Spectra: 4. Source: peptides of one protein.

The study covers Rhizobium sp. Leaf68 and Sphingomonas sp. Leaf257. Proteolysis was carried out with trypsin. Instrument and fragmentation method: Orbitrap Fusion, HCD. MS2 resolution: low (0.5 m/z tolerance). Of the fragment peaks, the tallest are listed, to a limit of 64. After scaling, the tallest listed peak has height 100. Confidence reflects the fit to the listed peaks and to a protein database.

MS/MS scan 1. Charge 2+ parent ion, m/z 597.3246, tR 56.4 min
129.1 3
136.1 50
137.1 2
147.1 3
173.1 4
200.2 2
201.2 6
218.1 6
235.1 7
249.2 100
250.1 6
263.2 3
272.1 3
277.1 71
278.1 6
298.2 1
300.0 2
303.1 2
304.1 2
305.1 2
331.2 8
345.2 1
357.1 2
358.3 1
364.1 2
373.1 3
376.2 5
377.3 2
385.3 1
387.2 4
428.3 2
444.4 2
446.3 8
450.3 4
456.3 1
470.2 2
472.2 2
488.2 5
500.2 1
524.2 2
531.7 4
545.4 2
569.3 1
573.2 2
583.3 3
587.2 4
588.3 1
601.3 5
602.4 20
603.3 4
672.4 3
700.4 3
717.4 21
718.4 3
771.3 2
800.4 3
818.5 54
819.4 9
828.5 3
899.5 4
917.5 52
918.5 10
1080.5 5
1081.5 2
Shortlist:
  LYVTDGVDIAK | 0.99
Explained peaks:
- a(2), 249.2
- b(2), 277.1
- y(8), 818.5
- y(9), 917.5
- imm Y, 136.1
- y(7), 717.4
- y(6), 602.4
- y(9) 13C, 918.5
- y(8) 13C, 819.4
- y(4), 446.3
- y(3), 331.2
- y(2)-17, 201.2
- y(2), 218.1
- y(10), 1080.5
- b(3), 376.2
- y(6) 13C, 603.3
- y(9)-18, 899.5
- y(9)-18^2+, 450.3
- y(7) 13C, 718.4
- y(1), 147.1
- y(7)-17, 700.4
- y(1)-18, 129.1
- y(8)-18, 800.4
- y(10) 13C, 1081.5

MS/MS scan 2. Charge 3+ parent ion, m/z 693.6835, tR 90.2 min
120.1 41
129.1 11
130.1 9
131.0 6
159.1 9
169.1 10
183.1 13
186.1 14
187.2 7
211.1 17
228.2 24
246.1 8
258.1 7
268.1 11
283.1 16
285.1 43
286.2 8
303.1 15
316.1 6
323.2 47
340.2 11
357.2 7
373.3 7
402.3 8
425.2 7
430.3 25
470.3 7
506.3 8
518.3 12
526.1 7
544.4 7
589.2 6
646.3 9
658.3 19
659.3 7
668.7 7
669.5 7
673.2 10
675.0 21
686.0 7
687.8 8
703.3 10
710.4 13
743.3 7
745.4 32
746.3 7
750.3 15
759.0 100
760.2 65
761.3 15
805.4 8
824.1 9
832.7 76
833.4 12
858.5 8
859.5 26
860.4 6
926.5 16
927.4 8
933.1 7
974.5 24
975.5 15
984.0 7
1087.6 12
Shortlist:
  LNGMFPANFLDVGGGANKEK | 0.99
Explained peaks:
- y(15)^2+, 759.0
- y(16)^2+, 832.7
- b(3), 285.1
- imm F, 120.1
- y(9), 859.5
- y(9)^2+, 430.3
- b(2), 228.2
- y(10), 974.5
- y(13)^2+, 675.0
- b(2)-17, 211.1
- y(18)^2+, 926.5
- y(10) 13C, 975.5
- y(14)^2+, 710.4
- y(4), 518.3
- y(11), 1087.6
- y(1)-18, 129.1
- b(3)-17, 268.1
- y(7), 703.3
- y(6), 646.3
- y(15)^3+, 506.3
- parent-18^3+, 687.8
- y(2)-18, 258.1
- y(8)-17, 743.3
- y(5), 589.2
- y(9) 13C, 860.4

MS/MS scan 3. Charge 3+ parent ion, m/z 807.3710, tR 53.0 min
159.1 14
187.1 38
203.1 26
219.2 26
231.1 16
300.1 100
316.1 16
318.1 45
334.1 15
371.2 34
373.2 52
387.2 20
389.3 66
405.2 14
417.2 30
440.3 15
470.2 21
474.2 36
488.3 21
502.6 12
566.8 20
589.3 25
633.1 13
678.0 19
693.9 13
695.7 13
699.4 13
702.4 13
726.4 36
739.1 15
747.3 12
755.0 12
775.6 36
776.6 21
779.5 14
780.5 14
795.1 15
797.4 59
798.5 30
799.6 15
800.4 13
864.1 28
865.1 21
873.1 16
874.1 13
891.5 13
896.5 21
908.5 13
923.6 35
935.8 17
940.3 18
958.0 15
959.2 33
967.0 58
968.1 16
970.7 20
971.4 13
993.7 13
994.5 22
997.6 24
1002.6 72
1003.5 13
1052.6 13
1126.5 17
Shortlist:
  VSMVASTEGGM(ox)DIETVAHDTPEK | 0.99
Explained peaks:
- b(3)-18, 300.1
- y(19)^2+, 1002.6
- a(4), 389.3
- y(7), 797.4
- y(18)^2+, 967.0
- y(3), 373.2
- b(3), 318.1
- b(2), 187.1
- y(4), 474.2
- y(6), 726.4
- y(17)^2+, 923.6
- b(4), 417.2
- y(7) 13C, 798.5
- y(16)-18^2+, 864.1
- y(5), 589.3
- y(9), 997.6
- y(8), 896.5
- b(5), 488.3
- y(12)^2+, 678.0
- y(10), 1126.5
- y(16)^2+, 873.1
- y(18)-18^2+, 958.0
- a(2), 159.1
- a(10), 891.5

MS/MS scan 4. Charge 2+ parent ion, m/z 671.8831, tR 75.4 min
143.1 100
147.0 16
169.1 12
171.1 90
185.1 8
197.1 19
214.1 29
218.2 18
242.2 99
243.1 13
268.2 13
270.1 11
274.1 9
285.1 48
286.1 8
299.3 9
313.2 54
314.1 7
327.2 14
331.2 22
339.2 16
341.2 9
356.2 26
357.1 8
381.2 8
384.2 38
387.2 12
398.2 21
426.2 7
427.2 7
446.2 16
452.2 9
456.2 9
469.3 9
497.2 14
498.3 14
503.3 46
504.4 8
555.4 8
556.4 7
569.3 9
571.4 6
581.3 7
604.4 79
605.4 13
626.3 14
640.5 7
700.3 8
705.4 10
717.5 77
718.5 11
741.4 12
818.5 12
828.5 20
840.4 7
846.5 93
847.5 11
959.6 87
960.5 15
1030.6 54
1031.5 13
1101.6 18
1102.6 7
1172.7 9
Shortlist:
  AVAAALELTGDLAK | 0.99
Explained peaks:
- a(2), 143.1
- b(3), 242.2
- y(8), 846.5
- b(2), 171.1
- y(9), 959.6
- y(6), 604.4
- y(7), 717.5
- b(4), 313.2
- y(10), 1030.6
- y(5), 503.3
- b(5), 384.2
- a(3), 214.1
- a(5), 356.2
- y(3), 331.2
- y(8)-18, 828.5
- y(11), 1101.6
- y(2), 218.2
- y(4), 446.2
- y(1), 147.0
- y(9) 13C, 960.5
- b(6), 497.2
- b(7), 626.3
- y(6) 13C, 605.4
- y(10) 13C, 1031.5
- y(7) 13C, 718.5
- y(8) 13C, 847.5
- a(6), 469.3
- y(12), 1172.7
- y(5) 13C, 504.4
- y(7)-17, 700.3
- y(11) 13C, 1102.6
- b(9), 840.4

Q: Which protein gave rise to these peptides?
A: Succinate--CoA ligase [ADP-forming] subunit beta (sucC, A0A147IW44, Sphingomonas sanguinis).

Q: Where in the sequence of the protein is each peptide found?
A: LYVTDGVDIAK (106-116), VSMVASTEGGMDIETVAHDTPEK (131-153), AVAAALELTGDLAK (172-185), LNGMFPANFLDVGGGANKEK (288-307).

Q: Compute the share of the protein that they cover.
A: The peptides include 68 of the 399 residues of the protein (17%).